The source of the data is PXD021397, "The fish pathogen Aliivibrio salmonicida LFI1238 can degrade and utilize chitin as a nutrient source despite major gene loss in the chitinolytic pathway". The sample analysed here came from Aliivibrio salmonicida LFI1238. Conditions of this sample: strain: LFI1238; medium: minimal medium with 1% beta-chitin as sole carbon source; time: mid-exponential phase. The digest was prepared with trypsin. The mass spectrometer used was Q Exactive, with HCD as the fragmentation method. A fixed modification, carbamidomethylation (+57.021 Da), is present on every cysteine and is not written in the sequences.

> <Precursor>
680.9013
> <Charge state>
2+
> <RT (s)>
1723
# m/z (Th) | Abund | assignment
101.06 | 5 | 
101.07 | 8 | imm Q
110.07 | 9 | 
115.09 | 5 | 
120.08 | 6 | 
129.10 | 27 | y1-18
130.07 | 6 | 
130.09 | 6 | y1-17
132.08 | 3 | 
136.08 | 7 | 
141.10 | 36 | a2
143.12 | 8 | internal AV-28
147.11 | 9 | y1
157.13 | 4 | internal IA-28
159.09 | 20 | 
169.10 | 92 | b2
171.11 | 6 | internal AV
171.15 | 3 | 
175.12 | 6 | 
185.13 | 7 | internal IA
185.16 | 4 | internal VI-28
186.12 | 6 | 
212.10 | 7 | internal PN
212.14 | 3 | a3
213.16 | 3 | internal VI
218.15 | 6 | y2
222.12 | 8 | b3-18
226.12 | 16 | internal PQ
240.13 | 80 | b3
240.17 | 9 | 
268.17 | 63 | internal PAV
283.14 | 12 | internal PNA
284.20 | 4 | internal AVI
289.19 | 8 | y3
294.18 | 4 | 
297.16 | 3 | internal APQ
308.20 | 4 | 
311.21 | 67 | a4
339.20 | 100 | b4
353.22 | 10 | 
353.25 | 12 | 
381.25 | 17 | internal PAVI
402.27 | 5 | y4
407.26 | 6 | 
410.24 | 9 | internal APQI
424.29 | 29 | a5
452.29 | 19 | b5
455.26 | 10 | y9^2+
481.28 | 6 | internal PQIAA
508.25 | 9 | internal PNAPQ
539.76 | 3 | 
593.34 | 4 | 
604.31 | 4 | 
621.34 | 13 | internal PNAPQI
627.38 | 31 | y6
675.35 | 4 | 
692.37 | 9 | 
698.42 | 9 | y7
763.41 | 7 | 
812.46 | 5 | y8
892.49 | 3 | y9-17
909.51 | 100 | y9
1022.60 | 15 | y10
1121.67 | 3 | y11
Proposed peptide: APAVIPNAPQIAAK
Match confidence: confident, 99%
PTMs: none; Monoisotopic mass: 1359.7874 Da; Precursor error: +0.4 ppm; Matched intensity: 85%; Bond coverage: 11 of 13; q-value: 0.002; Species: Aliivibrio salmonicida; Termini: one end was not made by the enzyme